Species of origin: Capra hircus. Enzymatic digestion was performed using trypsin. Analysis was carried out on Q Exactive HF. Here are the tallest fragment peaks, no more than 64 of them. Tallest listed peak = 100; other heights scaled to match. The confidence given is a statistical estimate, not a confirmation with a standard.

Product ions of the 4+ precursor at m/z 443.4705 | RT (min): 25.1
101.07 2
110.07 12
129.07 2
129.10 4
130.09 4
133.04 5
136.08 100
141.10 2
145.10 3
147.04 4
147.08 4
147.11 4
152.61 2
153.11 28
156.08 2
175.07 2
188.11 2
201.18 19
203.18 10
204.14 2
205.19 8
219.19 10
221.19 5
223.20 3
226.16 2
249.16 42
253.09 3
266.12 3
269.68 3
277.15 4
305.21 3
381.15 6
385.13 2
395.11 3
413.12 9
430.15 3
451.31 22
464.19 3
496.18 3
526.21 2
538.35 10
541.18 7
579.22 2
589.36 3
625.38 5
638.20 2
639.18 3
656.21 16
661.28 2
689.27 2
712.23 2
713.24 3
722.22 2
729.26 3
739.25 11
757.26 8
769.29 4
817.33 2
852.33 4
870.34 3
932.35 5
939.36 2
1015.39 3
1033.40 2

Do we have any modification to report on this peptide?
Yes, the peptide bears carbamidomethylation on C3 and an iTRAQ 8-plex tag on K12.

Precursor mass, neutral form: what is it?
By the relation M = (m/z − 1.00728) × 4, M is 1769.853 Da.

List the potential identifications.
YIC(cam)DHQDTLSSK(itraq8)
Confidence: 0.99

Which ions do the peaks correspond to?
m/z 136.08: immonium Y
m/z 249.16: a2
m/z 451.31: y1
m/z 110.07: immonium H
m/z 538.35: y2
m/z 413.12: int. C(cam)DH
m/z 541.18: int. C(cam)DHQ
m/z 381.15: int. DHQ
m/z 133.04: immonium C(cam)
m/z 625.38: y3
m/z 932.35: b7
m/z 277.15: b2
m/z 147.08: int. SS-CO
m/z 266.12: int. HQ
m/z 253.09: int. DH
m/z 1015.39: b8-H2O
m/z 496.18: int. DHQD
m/z 269.68: y2++
m/z 305.21: whole tag
m/z 1033.40: b8
m/z 101.07: immonium Q
m/z 689.27: b5
m/z 175.07: int. SS
m/z 817.33: b6
m/z 526.21: int. IC(cam)DH
m/z 661.28: a5
m/z 226.16: y1++

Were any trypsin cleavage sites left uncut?
The peptide contains none.

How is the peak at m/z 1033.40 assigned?
The signal at m/z 1033.40 is annotated b8: the first 8 residues (YICDHQDT), charge 1+.

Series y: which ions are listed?
y1, y2 and y3.